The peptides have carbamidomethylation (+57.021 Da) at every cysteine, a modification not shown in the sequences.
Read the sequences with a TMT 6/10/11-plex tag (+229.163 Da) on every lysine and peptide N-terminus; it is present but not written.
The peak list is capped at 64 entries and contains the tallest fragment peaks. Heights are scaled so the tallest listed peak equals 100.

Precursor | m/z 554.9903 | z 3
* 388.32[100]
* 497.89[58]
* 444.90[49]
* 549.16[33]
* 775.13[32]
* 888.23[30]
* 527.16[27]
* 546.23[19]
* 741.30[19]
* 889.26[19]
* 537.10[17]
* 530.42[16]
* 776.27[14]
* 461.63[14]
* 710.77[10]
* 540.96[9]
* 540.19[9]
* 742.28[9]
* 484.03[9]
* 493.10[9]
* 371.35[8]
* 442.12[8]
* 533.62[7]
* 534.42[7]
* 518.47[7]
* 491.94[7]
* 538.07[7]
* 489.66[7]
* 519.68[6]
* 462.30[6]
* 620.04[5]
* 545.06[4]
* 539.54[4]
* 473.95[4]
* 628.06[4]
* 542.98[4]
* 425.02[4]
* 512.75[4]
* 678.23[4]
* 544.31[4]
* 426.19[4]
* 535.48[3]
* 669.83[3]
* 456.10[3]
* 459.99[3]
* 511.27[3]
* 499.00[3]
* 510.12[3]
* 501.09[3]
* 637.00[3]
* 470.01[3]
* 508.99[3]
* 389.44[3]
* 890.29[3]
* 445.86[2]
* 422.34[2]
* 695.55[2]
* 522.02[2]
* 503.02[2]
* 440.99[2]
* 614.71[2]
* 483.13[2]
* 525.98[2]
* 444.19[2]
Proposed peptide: WIVLFPEGGFLR [almost certain]
PTMs: only the fixed ones
Monoisotopic mass: 1661.9496 Da
Precursor mass error: -0.3 ppm
Cleavages seen: 4 of 11
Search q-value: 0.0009
From protein: Acyl-CoA:lysophosphatidylglycerol acyltransferase 1 (Lpgat1, Q91YX5)
Location: 178-189
Species: Mus musculus
Order not fixed by the main ion series: W1-L4, G8-R12
Ions assigned:
- 549.16: y5
- 678.23: y6
- 775.13: y7
- 388.32: y7^2
- 461.63: y8^2
- 741.30: b4
- 888.23: b5
- 493.10: b6^2
- 484.03: b6-H2O^2
- 742.28: b4 isotope
- 776.27: y7 isotope
- 889.26: b5 isotope

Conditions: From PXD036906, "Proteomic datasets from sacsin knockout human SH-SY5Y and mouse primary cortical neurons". The material is from Mus musculus. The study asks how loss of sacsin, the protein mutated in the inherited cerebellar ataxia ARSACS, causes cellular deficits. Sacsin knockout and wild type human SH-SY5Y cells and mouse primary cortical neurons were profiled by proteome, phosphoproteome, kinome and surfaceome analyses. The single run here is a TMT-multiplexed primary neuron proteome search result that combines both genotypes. The proteins underwent trypsin digestion. Acquired with CID fragmentation. Fragment masses are of low resolution, good to about 0.5 m/z.